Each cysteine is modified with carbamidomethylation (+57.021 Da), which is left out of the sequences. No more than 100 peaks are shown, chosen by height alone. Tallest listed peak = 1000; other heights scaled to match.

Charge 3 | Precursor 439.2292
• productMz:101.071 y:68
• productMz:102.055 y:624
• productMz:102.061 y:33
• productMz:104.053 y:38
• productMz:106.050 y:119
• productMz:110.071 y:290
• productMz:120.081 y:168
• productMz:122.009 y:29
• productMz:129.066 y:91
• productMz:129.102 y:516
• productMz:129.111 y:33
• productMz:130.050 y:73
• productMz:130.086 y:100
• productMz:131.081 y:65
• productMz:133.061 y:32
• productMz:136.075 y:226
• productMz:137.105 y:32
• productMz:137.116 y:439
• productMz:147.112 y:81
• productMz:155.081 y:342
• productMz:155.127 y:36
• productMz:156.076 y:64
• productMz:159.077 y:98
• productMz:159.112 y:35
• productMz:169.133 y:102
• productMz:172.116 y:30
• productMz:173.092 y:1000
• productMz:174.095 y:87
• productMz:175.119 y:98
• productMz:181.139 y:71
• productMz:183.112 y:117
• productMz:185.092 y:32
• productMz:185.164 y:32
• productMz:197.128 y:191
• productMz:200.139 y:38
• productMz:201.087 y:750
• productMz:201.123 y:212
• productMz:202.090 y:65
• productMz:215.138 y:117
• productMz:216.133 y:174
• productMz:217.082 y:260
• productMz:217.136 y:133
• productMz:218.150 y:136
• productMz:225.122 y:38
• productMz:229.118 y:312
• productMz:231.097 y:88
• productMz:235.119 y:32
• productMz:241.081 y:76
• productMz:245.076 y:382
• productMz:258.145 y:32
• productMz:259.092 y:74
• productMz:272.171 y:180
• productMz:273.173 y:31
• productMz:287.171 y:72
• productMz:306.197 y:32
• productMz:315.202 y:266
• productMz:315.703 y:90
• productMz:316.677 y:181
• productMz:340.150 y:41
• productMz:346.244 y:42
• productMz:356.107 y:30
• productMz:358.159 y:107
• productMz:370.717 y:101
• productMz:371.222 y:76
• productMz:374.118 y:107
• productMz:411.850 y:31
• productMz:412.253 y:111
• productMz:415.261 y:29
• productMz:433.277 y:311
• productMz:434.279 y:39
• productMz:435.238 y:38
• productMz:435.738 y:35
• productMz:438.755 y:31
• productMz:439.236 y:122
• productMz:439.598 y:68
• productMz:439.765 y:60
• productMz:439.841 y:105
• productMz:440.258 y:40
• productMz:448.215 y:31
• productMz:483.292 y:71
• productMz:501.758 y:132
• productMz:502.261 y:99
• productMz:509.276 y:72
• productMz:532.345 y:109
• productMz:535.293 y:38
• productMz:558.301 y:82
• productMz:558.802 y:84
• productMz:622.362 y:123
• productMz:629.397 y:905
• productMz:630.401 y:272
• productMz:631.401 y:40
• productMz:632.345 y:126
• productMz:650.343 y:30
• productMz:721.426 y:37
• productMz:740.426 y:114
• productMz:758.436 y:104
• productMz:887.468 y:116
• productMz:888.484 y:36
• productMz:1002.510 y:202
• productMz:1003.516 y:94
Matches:
* AEIDEEPVSKAK - 99%
Molecular formula: C56H94N14O22 | Theoretical neutral mass: 1314.6667 Da | Share of listed intensity explained: 55% | Bonds covered: 9 of 11 | Precursor neutral mass: 1314.666 Da | Order not shown by the fragments: A1-E2, D4-E5
Peak labels: E immonium 102.055, y1-H2O+ 129.102, y1-NH3+ 130.086, y1+ 147.112, a2+ 173.092, a2+ 13C 174.095, y2-H2O+ 200.139, b2+ 201.087, y2-NH3+ 201.123, b2+ 13C 202.090, y2+ 218.150, internal SKA 287.171, y6-H2O++ 306.197, y6++ 315.202, y6++ 13C 315.703, internal EID-H2O 340.150, y3+ 346.244, internal DEE-H2O 356.107, internal EID 358.159, y7-H2O++ 370.717, y7-H2O++ 13C 371.222, internal DEE 374.118, internal PVSK 412.253, y4-H2O+ 415.261, y4+ 433.277, y4+ 13C 434.279, y8-H2O++ 435.238, y8-H2O++ 13C 435.738, internal PVSKA 483.292, y9++ 501.758, y9++ 13C 502.261, y5+ 532.345, y10++ 558.301, y10++ 13C 558.802, y6+ 629.397, y6+ 13C 630.401, y6+ 13C2 631.401, y7-H2O+ 740.426, y7+ 758.436, y9+ 1002.510, y9+ 13C 1003.516

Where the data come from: Sample organism: Homo sapiens. Recorded for this sample: material: cell lysate; method: SILAC, Q Exactive; silac pair: MCF-10A vs MCF-7. Fragmentation: HCD.